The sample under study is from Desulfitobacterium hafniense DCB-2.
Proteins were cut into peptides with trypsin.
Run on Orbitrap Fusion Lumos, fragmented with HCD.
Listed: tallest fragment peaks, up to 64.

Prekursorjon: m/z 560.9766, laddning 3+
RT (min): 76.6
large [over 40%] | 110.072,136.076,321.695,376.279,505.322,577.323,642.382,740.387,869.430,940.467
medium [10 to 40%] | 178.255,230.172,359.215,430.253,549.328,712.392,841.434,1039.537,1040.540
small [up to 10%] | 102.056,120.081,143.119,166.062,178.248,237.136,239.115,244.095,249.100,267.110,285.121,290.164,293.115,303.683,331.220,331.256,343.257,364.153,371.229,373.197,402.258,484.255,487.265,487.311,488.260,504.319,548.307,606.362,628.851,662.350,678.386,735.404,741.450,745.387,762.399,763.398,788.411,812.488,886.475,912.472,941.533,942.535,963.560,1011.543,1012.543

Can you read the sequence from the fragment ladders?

Charge 3+ and m/z 560.9766 put the neutral mass of the precursor at 1679.908 Da.

Series: y; read from: C-terminus; start: water plus a proton (19.018):
y1 376.279: +357.261 = K(+229.16)
y2 505.322: +129.043 = E
y3 642.382: +137.060 = H
y4 741.450: +99.068 = V
y5 812.488: +71.038 = A
y6 941.533: +129.045 = E
Spacing between the final y ion and MH+: 739.38 = an open gap

With a proton (1.007) as the starting point, the b ladder from the N-terminus reads:
b1 359.215: +358.208 = E with the terminal +229.16
b2 430.253: +71.038 = A
b3 577.323: +147.070 = F
b4 740.387: +163.064 = Y
b5 869.430: +129.043 = E
b6 940.467: +71.037 = A
b7 1039.537: +99.070 = V
End of the b ladder to MH+ - H2O: 623.37 = an open gap

The sequence assigned to this spectrum is [+229.1629]-EAFYEAVHEK[+229.1629], and its computed mass is 1679.892 Da.

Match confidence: near certain, 99%
Explained peaks:
ion	m/z
imm E	102.056
imm H	110.072
imm F	120.081
imm Y	136.076
tag ion	230.172
int(VH)	237.136
int(HE-CO)	239.115
int(HE-H2O)	249.100
int(HE)	267.110
int(YE)	293.115
y(3)(2+)	321.695
a(1)	331.220
b(1)	359.215
int(YEA)	364.153
y(4)(2+)	371.229
y(1)	376.279
a(2)	402.258
b(2)	430.253
y(2)-H2O	487.311
y(2)	505.322
a(3)	549.328
b(3)	577.323
y(3)	642.382
a(4)	712.392
b(4)	740.387
y(4)	741.450
y(5)	812.488
a(5)	841.434
b(5)	869.430
a(6)	912.472
b(6)	940.467
y(6)	941.533
a(7)	1011.543
b(7)	1039.537
b(7) 13C	1040.540